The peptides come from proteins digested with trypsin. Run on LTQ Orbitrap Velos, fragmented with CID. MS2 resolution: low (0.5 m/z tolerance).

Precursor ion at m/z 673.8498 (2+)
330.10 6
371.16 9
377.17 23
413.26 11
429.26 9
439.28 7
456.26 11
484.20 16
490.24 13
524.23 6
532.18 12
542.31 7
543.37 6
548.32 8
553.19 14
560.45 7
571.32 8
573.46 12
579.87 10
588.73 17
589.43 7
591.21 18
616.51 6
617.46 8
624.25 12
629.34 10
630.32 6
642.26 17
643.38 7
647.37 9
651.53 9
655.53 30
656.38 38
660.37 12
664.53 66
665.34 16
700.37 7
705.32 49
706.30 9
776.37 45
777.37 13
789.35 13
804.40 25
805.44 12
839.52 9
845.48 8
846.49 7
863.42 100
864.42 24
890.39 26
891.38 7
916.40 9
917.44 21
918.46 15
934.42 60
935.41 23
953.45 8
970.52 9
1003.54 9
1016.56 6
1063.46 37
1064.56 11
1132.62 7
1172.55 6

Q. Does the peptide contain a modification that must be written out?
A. No modifications to list.

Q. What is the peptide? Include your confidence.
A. LGIEASANTLSDR [0.99]

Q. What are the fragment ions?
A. y8 863.42, precursor-H2O 2+ 664.53, y9 934.42, y6 705.32, y7 776.37, y10 1063.46, y8 iso1 864.42, y9 iso1 935.41, y3 377.17, y9-NH3 917.44, y5 591.21, y11 2+ 588.73, b7 642.26, b5 484.20, y9-NH3 iso1 918.46, b6-H2O 553.19, y4 490.24, y7 iso1 777.37, b7-H2O 624.25, y10 2+ 532.18, a5 456.26, y10 iso1 1064.56, b4 413.26, y6 iso1 706.30, y9-H2O 916.40, b10 970.52, b6 571.32, y12 2+ 617.46, y8-H2O 845.48, b10-NH3 953.45, b7 iso1 643.38, b12 1172.55

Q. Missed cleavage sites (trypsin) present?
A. No site was missed.

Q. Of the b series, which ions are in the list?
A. b4, b5, b6, b7, b10 and b12.

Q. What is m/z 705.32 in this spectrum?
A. m/z 705.32 is y6: the last 6 residues (NTLSDR), charge 1+.